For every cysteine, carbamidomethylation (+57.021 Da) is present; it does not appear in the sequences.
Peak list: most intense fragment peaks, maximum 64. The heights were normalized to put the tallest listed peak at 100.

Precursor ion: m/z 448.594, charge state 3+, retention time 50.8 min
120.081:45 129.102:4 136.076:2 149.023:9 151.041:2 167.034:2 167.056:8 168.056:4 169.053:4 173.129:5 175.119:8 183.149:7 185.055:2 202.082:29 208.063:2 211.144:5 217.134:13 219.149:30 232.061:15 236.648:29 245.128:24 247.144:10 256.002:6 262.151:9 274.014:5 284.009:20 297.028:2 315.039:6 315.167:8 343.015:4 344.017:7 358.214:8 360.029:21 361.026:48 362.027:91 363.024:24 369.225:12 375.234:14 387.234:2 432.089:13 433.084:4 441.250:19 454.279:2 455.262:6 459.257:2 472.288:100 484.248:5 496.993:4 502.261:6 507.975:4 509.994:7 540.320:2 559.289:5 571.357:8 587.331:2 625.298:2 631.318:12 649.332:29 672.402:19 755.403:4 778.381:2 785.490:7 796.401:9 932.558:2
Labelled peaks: y1+ = 175.119 | y2+ = 262.151 | y3+ = 375.234 | y4+ = 472.288 | y4++ = 236.648 | y5+ = 571.357 | y6+ = 672.402 | y7+ = 785.490 | y8+ = 932.558 | b2+ = 202.082 | b3+ = 315.167 | b5+ = 559.289 | y2-NH3+ = 245.128 | y4-H2O+ = 454.279 | y4-NH3+ = 455.262 | b2-NH3+ = 185.055 | b7-H2O+ = 755.403 | int(IP-CO) = 183.149 | int(IP) = 211.144 | int(IPF) = 358.214 | int(PFIT) = 459.257 | Imm-F = 120.081
ID: SNIPFITVPLSR
Posterior probability: 0.99
Modifications: none | Elemental formula: C62H102N16O17 | Source protein: Delta-1-pyrroline-5-carboxylate synthase (ALDH18A1, P54886)

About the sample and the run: Taxon: Homo sapiens. Fragmentation method: HCD.